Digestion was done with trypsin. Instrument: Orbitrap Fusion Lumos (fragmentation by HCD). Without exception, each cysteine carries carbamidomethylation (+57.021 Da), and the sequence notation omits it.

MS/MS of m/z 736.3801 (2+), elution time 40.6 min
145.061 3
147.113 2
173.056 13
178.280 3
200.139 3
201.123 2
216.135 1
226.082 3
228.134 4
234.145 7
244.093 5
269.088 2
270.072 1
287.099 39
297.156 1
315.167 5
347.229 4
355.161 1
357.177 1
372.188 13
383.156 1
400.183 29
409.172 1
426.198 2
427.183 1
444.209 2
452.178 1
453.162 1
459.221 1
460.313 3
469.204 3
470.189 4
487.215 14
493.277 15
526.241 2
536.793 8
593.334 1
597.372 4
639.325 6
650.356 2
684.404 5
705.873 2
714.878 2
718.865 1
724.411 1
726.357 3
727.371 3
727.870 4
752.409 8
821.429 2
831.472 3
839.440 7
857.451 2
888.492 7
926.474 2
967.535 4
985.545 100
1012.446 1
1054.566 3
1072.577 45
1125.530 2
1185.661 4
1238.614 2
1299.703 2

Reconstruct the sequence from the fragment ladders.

For precursor m/z 736.3801 and charge 2+: neutral mass 1470.746 Da.

y ladder from the C-terminus, baseline water + proton = 19.018:
y1 147.113: +128.095 = K
y2 234.145: +87.032 = S
y3 347.229: +113.084 = L/I
y4 460.313: +113.084 = L/I
y5 597.372: +137.059 = H
y6 684.404: +87.032 = S
y7 831.472: +147.068 = F
y8 888.492: +57.020 = G
y9 985.545: +97.053 = P
y10 1072.577: +87.032 = S
y11 1185.661: +113.084 = L/I
y12 1299.703: +114.042 = N
MH+ - last y ion: 172.05 = a gap that could be D + G

Start at 1.007 (a proton) and follow the b series from the N-terminus:
b ion 173.056: +172.049 = a gap that could be D + G
b ion 287.099: +114.043 = N
b ion 400.183: +113.084 = L/I
b ion 487.215: +87.032 = S
b ion 1012.446: +525.231 = a gap (residues unknown)
b ion 1125.530: +113.084 = L/I
b ion 1238.614: +113.084 = L/I
Difference between MH+ less water and the last b ion: 215.13 = a gap that could be K + S

From these steps alone: {172.049}NLSPGFSHLLSK. L stands for leucine or isoleucine, which have the same mass.

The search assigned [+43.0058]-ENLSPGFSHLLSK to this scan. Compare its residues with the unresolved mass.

The gap of 172.049 is [+43.0058]-E, calculated 172.048.
The whole peptide comes to 1470.747 Da, against 1470.746 measured.

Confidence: fairly high, 90%
Labelled peaks: 145.061 a1, 147.113 y1, 173.056 b1, 200.139 int. NL-CO, 201.123 int. LS, 216.135 y2-H2O, 228.134 int. NL, 234.145 y2, 269.088 b2-H2O, 270.072 b2-NH3, 287.099 b2, 297.156 int. NLS-H2O, 315.167 int. NLS, 347.229 y3, 372.188 a3, 383.156 b3-NH3, 400.183 b3, 459.221 a4, 460.313 y4, 469.204 b4-H2O, 470.189 b4-NH3, 487.215 b4, 493.277 y9++, 526.241 int. PGFSH, 536.793 y10++, 593.334 y11++, 597.372 y5, 639.325 int. PGFSHL, 650.356 y12++, 684.404 y6, 727.371 p-H2O++, 727.870 p-NH3++, 831.472 y7, 888.492 y8, 967.535 y9-H2O, 985.545 y9, 1012.446 b9, 1054.566 y10-H2O, 1072.577 y10, 1125.530 b10, 1185.661 y11, 1238.614 b11, 1299.703 y12